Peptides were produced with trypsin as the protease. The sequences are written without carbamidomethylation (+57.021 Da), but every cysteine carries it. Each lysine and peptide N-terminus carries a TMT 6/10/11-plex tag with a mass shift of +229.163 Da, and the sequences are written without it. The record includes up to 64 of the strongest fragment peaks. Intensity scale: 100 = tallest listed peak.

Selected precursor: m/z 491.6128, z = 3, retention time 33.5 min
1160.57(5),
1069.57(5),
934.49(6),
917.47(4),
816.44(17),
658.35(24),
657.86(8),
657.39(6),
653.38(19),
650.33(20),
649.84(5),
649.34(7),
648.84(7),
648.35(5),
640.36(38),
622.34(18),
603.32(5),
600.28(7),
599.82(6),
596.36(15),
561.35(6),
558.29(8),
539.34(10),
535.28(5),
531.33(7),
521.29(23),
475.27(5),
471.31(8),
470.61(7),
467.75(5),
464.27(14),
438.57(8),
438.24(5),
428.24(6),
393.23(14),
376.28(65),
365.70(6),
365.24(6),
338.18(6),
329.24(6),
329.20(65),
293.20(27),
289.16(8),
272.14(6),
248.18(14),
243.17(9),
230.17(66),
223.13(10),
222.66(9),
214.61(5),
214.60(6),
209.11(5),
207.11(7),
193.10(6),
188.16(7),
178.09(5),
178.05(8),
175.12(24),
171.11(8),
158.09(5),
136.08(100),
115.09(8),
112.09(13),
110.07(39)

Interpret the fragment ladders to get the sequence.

The precursor's neutral mass is 1471.817 Da, given m/z 491.6128 and charge 3+.

y fragments, read from the C-terminus, starting with one water and one proton (19.018):
y1 376.28: +357.26 = K(+229.16)
y2 539.34: +163.06 = Y
y3 596.36: +57.02 = G
y4 653.38: +57.02 = G
y5 816.44: +163.06 = Y
How far from the last y ion to MH+? 656.38 = a gap of unknown composition

b series, read from the N-terminus, starting from a proton (1.007):
b1 329.24: +328.23 = V with the terminal +229.16
b? 657.39: +328.15 = a gap of unknown composition
b? 934.49: +277.10 = maybe N + Y; order not shown
From: last b ion; to: whole peptide (MH+ - H2O); difference: 520.32 = maybe K(+229.16) + Y; order not shown

Result: V[328.15 Da]YGGYK, incomplete where a mass is shown.

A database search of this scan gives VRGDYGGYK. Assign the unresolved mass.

Gap 328.15 -> RGD (328.150)
The peptide's calculated mass is 1471.819 Da.

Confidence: 99%
Peak identities: imm. R-NH3 112.09, imm. Y 136.08, whole tag 230.17, b2++ 243.17, b4++ 329.20, b1 329.24, y1 376.28, b7++ 467.75, y2 539.34, y3 596.36, b4-NH3 640.36, y4 653.38, b4 657.39, y5 816.44, b7-NH3 917.47, b7 934.49